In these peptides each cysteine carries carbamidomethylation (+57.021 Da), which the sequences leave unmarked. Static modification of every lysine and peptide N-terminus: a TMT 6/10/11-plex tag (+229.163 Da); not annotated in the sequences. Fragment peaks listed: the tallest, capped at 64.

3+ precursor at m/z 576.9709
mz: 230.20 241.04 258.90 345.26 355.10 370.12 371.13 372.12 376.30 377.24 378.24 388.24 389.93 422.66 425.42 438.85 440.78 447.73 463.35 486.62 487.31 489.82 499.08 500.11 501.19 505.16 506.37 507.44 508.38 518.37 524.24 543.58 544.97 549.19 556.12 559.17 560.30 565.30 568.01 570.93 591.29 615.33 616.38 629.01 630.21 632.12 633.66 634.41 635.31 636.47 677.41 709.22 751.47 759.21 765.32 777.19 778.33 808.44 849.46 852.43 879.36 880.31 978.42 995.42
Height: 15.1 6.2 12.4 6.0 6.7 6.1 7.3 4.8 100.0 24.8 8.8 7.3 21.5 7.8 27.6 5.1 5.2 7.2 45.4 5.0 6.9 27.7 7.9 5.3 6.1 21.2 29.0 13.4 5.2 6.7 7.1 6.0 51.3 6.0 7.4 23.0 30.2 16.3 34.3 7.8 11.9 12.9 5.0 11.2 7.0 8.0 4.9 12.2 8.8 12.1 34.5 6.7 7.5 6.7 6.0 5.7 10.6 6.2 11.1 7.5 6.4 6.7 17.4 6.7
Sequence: SAVQYAECQSK
Conf.: 0.99
Also possible: none
Chemical formula: C68[13C]8H123N17[15N]2O24S; Mass error: -0.5 ppm; Matched intensity: 44%; Bond coverage: 9 of 10; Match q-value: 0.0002; Organism: Mus musculus; Neutral mass: 1727.891 Da; Residues whose order the peaks leave open: S1-A2
Fragment matches:
mz,ion
376.30,y1+
463.35,y2+
591.29,y3+
751.47,y4+
880.31,y5+
440.78,y5++
388.24,b2+
487.31,b3+
615.33,b4+
778.33,b5+
389.93,b5++
849.46,b6+
425.42,b6++
978.42,b7+
489.82,b7++
677.41,b10++
377.24,y1+ M+1
616.38,b4+ M+1

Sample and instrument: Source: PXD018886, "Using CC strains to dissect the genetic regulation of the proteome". The sample analysed here came from Mus musculus. Experimental condition: material: liver; strain: Collaborative Cross inbred strains (mixed); mixed: 10 Collaborative Cross mice of both sexes plus pooled reference channel. Proteins were cut into peptides with trypsin. Instrument: Orbitrap Fusion Lumos (fragmentation by CID). Fragments were measured at unit resolution, so match them within 0.5 m/z.